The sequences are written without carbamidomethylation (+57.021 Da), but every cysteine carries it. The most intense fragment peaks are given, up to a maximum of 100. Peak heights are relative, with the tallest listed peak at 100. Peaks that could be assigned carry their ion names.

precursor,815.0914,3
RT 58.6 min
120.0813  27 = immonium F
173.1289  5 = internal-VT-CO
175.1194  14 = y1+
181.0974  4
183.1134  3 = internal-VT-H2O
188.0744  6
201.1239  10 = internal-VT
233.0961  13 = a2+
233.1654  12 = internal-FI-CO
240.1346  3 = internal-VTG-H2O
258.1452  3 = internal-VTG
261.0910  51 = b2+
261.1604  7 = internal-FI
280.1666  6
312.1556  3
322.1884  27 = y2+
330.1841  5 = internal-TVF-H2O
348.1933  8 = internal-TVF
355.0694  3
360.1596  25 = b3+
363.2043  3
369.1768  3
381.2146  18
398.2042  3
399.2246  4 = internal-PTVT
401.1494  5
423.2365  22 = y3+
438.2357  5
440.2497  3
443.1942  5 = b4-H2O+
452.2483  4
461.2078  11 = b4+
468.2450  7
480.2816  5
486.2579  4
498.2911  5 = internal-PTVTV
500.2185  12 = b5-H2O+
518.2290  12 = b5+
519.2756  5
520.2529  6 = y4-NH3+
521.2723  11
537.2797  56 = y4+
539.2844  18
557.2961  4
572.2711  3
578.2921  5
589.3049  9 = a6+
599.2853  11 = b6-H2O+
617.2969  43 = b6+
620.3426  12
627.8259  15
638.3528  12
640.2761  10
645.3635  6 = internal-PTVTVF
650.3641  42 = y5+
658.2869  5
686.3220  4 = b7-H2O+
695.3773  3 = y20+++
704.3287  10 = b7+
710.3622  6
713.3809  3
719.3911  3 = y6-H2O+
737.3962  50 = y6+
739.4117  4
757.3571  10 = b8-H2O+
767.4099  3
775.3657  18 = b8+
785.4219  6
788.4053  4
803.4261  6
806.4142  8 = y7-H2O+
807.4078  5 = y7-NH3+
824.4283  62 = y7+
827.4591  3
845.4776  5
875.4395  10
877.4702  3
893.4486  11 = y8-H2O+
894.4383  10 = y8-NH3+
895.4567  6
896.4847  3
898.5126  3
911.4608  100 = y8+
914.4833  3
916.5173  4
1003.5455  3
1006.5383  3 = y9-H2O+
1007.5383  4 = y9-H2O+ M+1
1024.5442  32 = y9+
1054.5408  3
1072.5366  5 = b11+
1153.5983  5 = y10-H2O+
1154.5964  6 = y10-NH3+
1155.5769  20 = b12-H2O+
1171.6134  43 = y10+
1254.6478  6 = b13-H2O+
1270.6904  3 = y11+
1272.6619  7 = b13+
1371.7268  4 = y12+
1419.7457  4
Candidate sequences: {"MEVTGVSAPTVTVFISSSLNTFR": "near certain, 99%"}
Chemical formula: C108H175N27O35S
Theoretical neutral mass: 2442.2465 Da
Bonds covered: 19 of 22
Organism: Homo sapiens

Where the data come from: In terms of species, the sample is from Homo sapiens. The enzyme used for digestion was trypsin. Dissociation method: HCD.